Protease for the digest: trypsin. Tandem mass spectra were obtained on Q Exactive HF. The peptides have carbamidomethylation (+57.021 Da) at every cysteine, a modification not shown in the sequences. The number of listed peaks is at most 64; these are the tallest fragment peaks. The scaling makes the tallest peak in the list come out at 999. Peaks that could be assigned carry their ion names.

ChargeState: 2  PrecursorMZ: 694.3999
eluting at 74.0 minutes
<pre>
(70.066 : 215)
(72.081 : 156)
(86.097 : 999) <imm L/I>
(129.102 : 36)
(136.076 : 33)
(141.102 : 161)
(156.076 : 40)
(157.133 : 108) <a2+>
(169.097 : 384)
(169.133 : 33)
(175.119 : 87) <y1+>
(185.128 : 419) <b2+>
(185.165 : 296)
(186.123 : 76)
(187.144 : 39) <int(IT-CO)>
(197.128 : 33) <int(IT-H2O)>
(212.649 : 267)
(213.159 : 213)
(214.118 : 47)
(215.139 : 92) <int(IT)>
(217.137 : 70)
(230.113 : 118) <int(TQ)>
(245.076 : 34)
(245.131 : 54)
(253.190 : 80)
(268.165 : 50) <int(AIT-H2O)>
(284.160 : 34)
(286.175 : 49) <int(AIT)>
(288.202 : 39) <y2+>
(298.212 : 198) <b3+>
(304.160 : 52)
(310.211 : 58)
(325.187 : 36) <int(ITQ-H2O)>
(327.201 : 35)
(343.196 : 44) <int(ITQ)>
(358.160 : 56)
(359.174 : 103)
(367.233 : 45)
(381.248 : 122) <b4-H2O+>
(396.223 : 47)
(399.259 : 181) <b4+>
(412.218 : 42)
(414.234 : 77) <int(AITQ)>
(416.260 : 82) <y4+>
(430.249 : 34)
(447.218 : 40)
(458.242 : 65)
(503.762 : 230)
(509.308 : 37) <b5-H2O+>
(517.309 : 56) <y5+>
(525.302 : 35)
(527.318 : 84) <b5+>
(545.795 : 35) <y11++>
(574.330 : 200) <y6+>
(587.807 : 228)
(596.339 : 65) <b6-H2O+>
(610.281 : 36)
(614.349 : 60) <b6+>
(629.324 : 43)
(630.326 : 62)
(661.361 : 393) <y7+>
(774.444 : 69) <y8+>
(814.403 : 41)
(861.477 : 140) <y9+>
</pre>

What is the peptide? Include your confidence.
LAITQSISGTGALR
Match confidence: 0.99

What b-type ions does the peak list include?
b2, b3, b4, b5 and b6.

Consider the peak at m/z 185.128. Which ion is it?
m/z: 185.128 | Ion: b2+ | Description: the first 2 residues (LA), charge 1+